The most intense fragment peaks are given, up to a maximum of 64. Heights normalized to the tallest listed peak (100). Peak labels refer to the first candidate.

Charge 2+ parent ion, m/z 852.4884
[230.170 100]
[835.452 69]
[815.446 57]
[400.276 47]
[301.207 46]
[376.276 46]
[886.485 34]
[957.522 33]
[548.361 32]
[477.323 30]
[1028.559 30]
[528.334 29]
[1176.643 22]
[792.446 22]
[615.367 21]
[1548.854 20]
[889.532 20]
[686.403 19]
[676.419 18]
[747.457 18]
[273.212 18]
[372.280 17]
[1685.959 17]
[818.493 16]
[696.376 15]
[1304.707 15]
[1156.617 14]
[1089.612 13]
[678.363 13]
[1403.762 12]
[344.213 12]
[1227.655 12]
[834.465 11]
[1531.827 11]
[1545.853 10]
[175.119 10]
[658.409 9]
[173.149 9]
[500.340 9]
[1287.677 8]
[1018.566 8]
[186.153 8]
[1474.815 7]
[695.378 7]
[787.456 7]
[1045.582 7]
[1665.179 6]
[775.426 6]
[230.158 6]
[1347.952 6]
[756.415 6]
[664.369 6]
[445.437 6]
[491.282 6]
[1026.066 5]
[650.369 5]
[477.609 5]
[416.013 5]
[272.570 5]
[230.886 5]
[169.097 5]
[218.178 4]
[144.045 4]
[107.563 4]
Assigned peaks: 230.170 -> intact tag, 273.212 -> a1, 301.207 -> b1, 372.280 -> a2, 376.276 -> y1, 400.276 -> b2, 477.323 -> y2, 500.340 -> a3, 528.334 -> b3, 548.361 -> y3, 615.367 -> b4, 658.409 -> y4-H2O, 676.419 -> y4, 686.403 -> b5, 747.457 -> y5, 787.456 -> a6, 815.446 -> b6, 818.493 -> y6, 886.485 -> b7, 889.532 -> y7, 957.522 -> b8, 1018.566 -> y8, 1028.559 -> b9, 1089.612 -> y9, 1156.617 -> b10, 1176.643 -> y10, 1227.655 -> b11, 1287.677 -> y11-NH3, 1304.707 -> y11, 1403.762 -> y12
Sequence: (tmt)-AVQSAEAAAQATK(tmt), probability 0.99
Modified residues: a TMT 6/10/11-plex tag on the N-terminus and a TMT 6/10/11-plex tag on K13 | Monoisotopic mass: 1702.9619 Da | Mass error: +0.2 ppm | Share of listed intensity explained: 69% | Cleavages seen: 12 of 12 | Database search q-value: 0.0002 | From protein: Triokinase/FMN cyclase (TKFC, A0A8C0PJ31) | Location: 523-535 | Organism: Canis lupus | Measured neutral mass: 1702.962 Da

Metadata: Species of origin: Canis lupus familiaris. Recorded for this sample: strain: MDCK-II. Protein cleavage by trypsin. MS/MS acquired on Orbitrap Fusion Lumos.